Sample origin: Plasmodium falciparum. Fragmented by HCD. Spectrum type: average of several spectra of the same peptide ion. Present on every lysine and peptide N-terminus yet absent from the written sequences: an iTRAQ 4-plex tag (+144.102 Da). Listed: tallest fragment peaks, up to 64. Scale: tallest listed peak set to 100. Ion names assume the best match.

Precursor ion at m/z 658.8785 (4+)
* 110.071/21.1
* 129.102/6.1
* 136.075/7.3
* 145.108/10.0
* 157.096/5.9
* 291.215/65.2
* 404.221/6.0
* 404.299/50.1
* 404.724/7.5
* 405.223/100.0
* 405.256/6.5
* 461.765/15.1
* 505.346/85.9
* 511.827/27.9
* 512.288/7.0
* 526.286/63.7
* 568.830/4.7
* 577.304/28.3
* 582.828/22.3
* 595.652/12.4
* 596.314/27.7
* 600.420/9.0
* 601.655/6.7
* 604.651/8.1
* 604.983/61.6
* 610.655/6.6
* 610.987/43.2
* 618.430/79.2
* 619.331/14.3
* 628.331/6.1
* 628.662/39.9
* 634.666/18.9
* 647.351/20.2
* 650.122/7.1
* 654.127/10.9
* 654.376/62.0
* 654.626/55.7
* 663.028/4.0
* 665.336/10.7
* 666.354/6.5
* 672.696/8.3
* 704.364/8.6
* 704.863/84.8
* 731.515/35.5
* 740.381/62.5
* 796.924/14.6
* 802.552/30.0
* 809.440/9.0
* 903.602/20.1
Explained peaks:
110.071  imm(H)
136.075  imm(Y)
145.108  intact tag
291.215  y1
404.299  y2
405.223  b4²⁺
461.765  b5²⁺
505.346  y3
511.827  y8-H2O²⁺
526.286  b6²⁺
577.304  b12³⁺
582.828  b7²⁺
600.420  y4-H2O
610.987  b13³⁺
618.430  y4
634.666  b14³⁺
647.351  b8²⁺
654.376  precursor-H2O⁴⁺
654.626  precursor-NH3⁴⁺
704.863  b9²⁺
731.515  y5
740.381  b10²⁺
796.924  b11²⁺
802.552  y6
809.440  b4
903.602  y7
Leading candidate: YNKDIEIEDAIHTAILTLK - 99%
Mods: only the fixed ones
Formula: C111[13C]9H198N27[15N]3O35